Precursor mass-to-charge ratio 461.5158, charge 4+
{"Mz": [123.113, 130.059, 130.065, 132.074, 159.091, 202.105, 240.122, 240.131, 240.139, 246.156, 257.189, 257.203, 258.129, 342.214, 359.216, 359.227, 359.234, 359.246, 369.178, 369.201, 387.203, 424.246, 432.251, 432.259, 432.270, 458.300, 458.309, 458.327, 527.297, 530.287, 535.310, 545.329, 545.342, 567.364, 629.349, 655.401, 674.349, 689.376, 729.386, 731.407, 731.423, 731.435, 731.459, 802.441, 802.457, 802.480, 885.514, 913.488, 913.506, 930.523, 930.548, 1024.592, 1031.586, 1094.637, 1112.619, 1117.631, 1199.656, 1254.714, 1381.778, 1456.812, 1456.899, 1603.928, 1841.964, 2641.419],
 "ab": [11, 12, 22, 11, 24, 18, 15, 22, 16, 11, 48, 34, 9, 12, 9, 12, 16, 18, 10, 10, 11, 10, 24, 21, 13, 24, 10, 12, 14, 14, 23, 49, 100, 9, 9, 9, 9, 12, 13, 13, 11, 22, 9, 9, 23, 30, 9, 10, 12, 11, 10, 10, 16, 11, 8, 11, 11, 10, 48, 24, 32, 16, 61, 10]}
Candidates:
- [Gln->pyro-Glu]-QKFGERALKAWSVARL: 99%
Mods: cyclisation to pyroglutamate on the N-terminus; Elemental formula: C85H135N25O21; Monoisotopic mass: 1842.0264 Da; Cleavages seen: 9 of 15; From protein: Albumin (ALB, P02769)
Fragment ions:
imm W	159.091
b2	240.131
y3-NH3	342.214
a3	359.216
y3	359.246
b3-H2O	369.201
b3	387.203
y4	458.309
y14^3	535.310
y5	545.342
b6	729.386
y6	731.423
y7	802.457
b8	913.488
y8-NH3	913.506
y8	930.548
b10-H2O	1094.637
b10	1112.619
y12-H2O	1381.778
y13	1456.812
y14	1603.928

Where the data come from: Source organism: Homo sapiens. The sample: run type: fraction series; strain: IHW09075; material: HLA-homozygous B lymphoblastoid cells; medium: RPMI with 15% fetal bovine serum and sodium pyruvate; extract: HLA-DQ-bound peptides (SPVL3 antibody affinity eluate); fraction: RP-HPLC fraction 24. Which protease was used? None; the peptides were measured undigested. What were the spectra measured on? TripleTOF 5600.